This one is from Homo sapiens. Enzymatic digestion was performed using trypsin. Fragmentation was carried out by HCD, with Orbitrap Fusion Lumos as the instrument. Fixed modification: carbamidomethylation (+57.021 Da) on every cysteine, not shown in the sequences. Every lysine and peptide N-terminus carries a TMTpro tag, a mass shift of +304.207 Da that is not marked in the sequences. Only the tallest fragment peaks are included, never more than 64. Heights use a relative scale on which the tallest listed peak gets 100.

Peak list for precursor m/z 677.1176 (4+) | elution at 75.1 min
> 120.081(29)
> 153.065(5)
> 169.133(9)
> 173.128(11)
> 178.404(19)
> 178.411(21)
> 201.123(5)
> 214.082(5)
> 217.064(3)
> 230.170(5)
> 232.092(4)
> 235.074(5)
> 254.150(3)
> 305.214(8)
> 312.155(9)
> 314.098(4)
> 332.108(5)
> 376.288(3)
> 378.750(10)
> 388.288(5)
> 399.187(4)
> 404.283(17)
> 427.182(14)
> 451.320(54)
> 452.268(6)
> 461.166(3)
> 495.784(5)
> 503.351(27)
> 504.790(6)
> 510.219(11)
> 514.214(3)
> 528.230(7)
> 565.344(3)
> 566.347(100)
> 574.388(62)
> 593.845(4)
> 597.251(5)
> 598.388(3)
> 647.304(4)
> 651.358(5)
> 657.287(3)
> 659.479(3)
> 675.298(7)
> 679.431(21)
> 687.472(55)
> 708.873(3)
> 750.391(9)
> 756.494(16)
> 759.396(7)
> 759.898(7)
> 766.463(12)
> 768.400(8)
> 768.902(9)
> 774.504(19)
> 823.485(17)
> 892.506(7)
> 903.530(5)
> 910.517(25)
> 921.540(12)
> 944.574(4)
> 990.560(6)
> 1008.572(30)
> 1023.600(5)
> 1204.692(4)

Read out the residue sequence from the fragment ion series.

The precursor at m/z 677.1176, charge 4+, has a neutral mass of 2704.441 Da.

The y-ion series, read from the C-terminus, with a start of 19.018 (water plus a proton):
y1 451.320: +432.302 = K(+304.21)
y2 566.347: +115.027 = D
y3 679.431: +113.084 = L/I
y4 766.463: +87.032 = S
y5 823.485: +57.022 = G
y6 910.517: +87.032 = S
y7 1023.600: +113.083 = L/I
Subtract the last y ion from the whole peptide (MH+): 1681.85 = a gap of unknown composition

With a proton (1.007) as the starting point, the b ladder from the N-terminus reads:
b1 404.283: +403.276 = V with the terminal +304.21
b2 503.351: +99.068 = V
b3 574.388: +71.037 = A
b4 687.472: +113.084 = L/I
b5 774.504: +87.032 = S
b6 921.540: +147.036 = M(+15.99)
b7 1008.572: +87.032 = S
b9 1204.692: +196.120 = tentatively P + V, order unknown

From b 1204.692, y 1023.600 and the neutral mass: 478.16 = a gap of unknown composition

Putting the steps together: VVALSM[Oxidation]S[gap 196.120][gap 478.16]LSGSLDK. This is not a full sequence. Mass does not tell L from I, so L stands for either.

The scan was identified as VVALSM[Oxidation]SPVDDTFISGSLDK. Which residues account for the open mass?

PV weighs 196.121, for the gap of 196.120.
DDTF weighs 478.170, for the gap of 478.16.
Peptide mass: 2704.449 Da (calculated).

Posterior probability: 0.99
Peak annotations: 120.081 -> imm(F), 173.128 -> internal LS-CO, 201.123 -> internal LS, 214.082 -> internal SGS-H2O, 217.064 -> internal SM[Oxidation]-H2O, 232.092 -> internal SGS, 235.074 -> internal SM[Oxidation], 305.214 -> intact tag, 312.155 -> internal PVD, 314.098 -> internal DDT-H2O, 332.108 -> internal DDT, 376.288 -> a1, 399.187 -> internal SPVD, 404.283 -> b1, 427.182 -> internal PVDD, 451.320 -> y1, 503.351 -> b2, 528.230 -> internal PVDDT, 566.347 -> y2, 574.388 -> b3, 659.479 -> a4, 675.298 -> internal PVDDTF, 679.431 -> y3, 687.472 -> b4, 756.494 -> b5-H2O, 766.463 -> y4, 774.504 -> b5, 823.485 -> y5, 892.506 -> y6-H2O, 903.530 -> b6-H2O, 910.517 -> y6, 921.540 -> b6, 944.574 -> b7-CH4SO, 990.560 -> b7-H2O, 1008.572 -> b7, 1023.600 -> y7, 1204.692 -> b9